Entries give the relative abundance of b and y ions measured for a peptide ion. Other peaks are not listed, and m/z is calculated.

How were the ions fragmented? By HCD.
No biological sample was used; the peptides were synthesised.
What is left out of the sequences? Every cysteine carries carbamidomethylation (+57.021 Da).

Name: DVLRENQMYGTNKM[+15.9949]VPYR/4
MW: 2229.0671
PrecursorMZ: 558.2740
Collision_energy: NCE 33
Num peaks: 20
175.12 99 y1
215.10 52 b2
364.19 11 b6^2
405.22 15 y6^2
428.22 26 b7^2
435.24 100 y3
462.24 16 y7^2
512.77 16 y8^2
534.30 47 y4
541.28 66 y9^2
613.33 20 b5
622.81 96 y10^2
672.66 65 y16^3
681.34 39 y5
688.33 30 y11^2
727.37 42 b6
855.43 54 b7
923.48 16 y7
986.47 17 b8
1081.55 12 y9

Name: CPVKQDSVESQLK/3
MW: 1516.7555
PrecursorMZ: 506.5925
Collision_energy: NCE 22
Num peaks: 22
147.11 18 y1
260.20 6 y2
302.67 6 y5^2
352.20 9 y6^2
357.16 6 b3
364.67 20 b6^2
408.19 27 b7^2
457.72 16 b8^2
475.29 28 y4
485.25 11 b4
522.24 11 b9^2
581.31 10 y10^2
604.33 100 y5
629.79 4 b11^2
630.84 23 y11^2
679.37 36 y12^2
703.40 33 y6
728.34 6 b6
790.43 12 y7
815.37 13 b7
905.46 5 y8
914.44 4 b8

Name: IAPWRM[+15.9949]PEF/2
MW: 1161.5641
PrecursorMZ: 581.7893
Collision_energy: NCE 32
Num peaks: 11
166.09 70 y1
185.13 11 b2
392.18 3 y3
489.73 100 y7^2
525.25 4 y8^2
624.36 2 b5
695.32 11 y5
771.40 3 b6
881.40 19 y6
978.45 30 y7
1049.49 2 y8

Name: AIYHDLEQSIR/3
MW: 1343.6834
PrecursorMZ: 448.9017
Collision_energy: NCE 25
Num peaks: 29
175.12 11 y1
185.13 16 b2
188.12 1 y3^2
243.13 1 b4^2
252.15 3 y4^2
288.20 7 y2
300.64 2 b5^2
316.67 1 y5^2
357.18 1 b6^2
373.21 1 y6^2
375.24 42 y3
421.71 6 b7^2
430.73 1 y7^2
485.25 1 b4
485.74 1 b8^2
499.26 28 y8^2
503.29 52 y4
529.25 6 b9^2
580.79 100 y9^2
600.28 13 b5
632.34 12 y5
637.33 15 y10^2
713.36 18 b6
745.42 6 y6
842.40 13 b7
860.45 25 y7
970.46 1 b8
997.51 1 y8
1057.49 1 b9

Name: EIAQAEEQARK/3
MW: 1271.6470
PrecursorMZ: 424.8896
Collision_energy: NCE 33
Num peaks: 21
147.11 12 y1
187.63 1 y3^2
243.13 9 b2
251.66 4 y4^2
303.21 14 y2
316.18 17 y5^2
374.25 38 y3
380.70 26 y6^2
416.22 98 y7^2
442.23 1 b4
480.25 20 y8^2
502.31 57 y4
513.27 1 b5
515.77 49 y9^2
572.31 2 y10^2
631.35 69 y5
760.39 50 y6
831.43 100 y7
959.49 2 y8
970.45 1 b9
1030.53 1 y9

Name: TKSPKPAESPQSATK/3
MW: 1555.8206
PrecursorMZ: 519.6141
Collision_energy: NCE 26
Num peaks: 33
147.11 2 y1
230.15 21 b2
248.16 1 y2
316.17 7 y6^2
317.18 6 b3
319.20 1 y3
320.19 1 b6^2
355.71 1 b7^2
359.69 3 y7^2
406.23 2 y4
420.23 3 b8^2
463.75 3 b9^2
508.26 9 y10^2
512.28 1 b10^2
534.29 1 y5
542.33 2 b5
572.30 13 y11^2
576.31 1 b11^2
619.82 1 b12^2
620.83 15 y12^2
631.34 11 y6
655.34 7 b13^2
664.35 100 y13^2
705.86 1 b14^2
710.42 1 b7
718.37 6 y7
728.39 2 y14^2
839.46 1 b8
847.42 3 y8
918.45 2 y9
926.49 2 b9
1015.51 13 y10
1143.60 1 y11

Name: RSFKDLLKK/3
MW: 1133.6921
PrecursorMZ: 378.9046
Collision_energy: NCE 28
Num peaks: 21
147.11 48 y1
244.14 28 b2
251.19 17 y4^2
260.16 6 b4^2
275.21 41 y2
308.71 17 y5^2
317.67 77 b5^2
372.75 2 y6^2
374.21 34 b6^2
388.29 47 y3
391.21 100 b3
430.75 7 b7^2
489.80 2 y8^2
494.80 22 b8^2
501.38 40 y4
519.30 47 b4
616.40 68 y5
634.33 63 b5
744.50 4 y6
747.41 24 b6
860.50 35 b7

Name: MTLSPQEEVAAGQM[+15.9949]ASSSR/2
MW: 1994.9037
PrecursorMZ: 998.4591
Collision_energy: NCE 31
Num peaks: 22
175.12 2 y1
262.15 3 y2
349.18 5 y3
433.21 11 b4
436.22 8 y4
507.25 7 y5
654.29 12 y6
658.32 1 b6
733.83 1 y14^2
782.35 60 y7
782.36 60 y15^2
787.37 3 b7
839.37 27 y8
910.40 22 y9
916.41 4 b8
981.44 38 y10
1015.48 2 b9
1080.51 14 y11
1209.55 14 y12
1338.60 13 y13
1466.65 5 y14
1563.71 100 y15

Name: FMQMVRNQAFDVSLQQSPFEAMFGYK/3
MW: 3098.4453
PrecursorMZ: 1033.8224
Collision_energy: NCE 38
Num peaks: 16
147.11 29 y1
279.12 18 b2
310.18 18 y2
367.20 33 y3
407.17 41 b3
514.27 49 y4
645.31 40 y5
716.34 28 y6
845.39 20 y7
962.46 20 b16^2
1035.49 20 b8
1089.51 54 y9
1106.52 30 b9
1176.54 34 y10
1253.59 15 b10
1368.62 100 b11

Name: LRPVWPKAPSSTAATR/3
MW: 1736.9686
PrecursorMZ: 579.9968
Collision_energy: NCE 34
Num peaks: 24
175.12 17 y1
270.19 10 b2
276.17 2 y2
326.70 6 b5^2
347.20 4 y3
375.23 2 b6^2
395.71 33 y8^2
418.24 11 y4
431.22 5 y9^2
439.27 2 b7^2
466.31 15 b4
474.79 31 b8^2
519.29 9 y5
523.32 3 b9^2
543.80 3 y11^2
606.32 21 y6
652.39 60 b5
693.35 34 y7
790.41 100 y8
861.44 33 y9
877.54 17 b7
948.58 17 b8
989.54 6 y10
1086.59 3 y11

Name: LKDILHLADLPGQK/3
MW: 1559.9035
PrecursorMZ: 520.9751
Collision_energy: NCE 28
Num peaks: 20
147.11 18 y1
242.19 15 b2
332.19 4 y3
357.21 5 b3
360.72 18 b6^2
417.27 14 b7^2
429.25 21 y4
452.78 8 b8^2
489.77 17 y9^2
510.30 11 b9^2
542.33 11 y5
546.31 8 y10^2
566.84 6 b10^2
602.86 9 y11^2
657.36 14 y6
660.37 100 y12^2
720.44 11 b6
724.42 44 y13^2
728.39 29 y7
841.48 16 y8

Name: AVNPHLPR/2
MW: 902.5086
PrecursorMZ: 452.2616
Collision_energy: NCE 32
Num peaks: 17
171.11 26 b2
175.12 6 y1
260.14 1 b5^2
261.66 55 y4^2
272.17 24 y2
285.16 9 b3
310.19 52 y5^2
367.21 12 y6^2
382.21 1 b4
385.26 30 y3
416.74 3 y7^2
519.27 2 b5
522.31 24 y4
619.37 100 y5
632.35 1 b6
733.41 47 y6
832.48 1 y7

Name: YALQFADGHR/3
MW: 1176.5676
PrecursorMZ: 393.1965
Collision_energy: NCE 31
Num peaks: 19
156.59 4 y2^2
175.12 35 y1
185.10 8 y3^2
235.11 34 b2
242.62 6 y4^2
278.14 6 y5^2
312.18 7 y2
348.19 8 b3
351.67 4 y6^2
369.20 100 y3
415.70 1 y7^2
472.24 1 y8^2
476.25 6 b4
484.23 46 y4
507.76 1 y9^2
555.26 51 y5
623.32 1 b5
702.33 65 y6
830.39 14 y7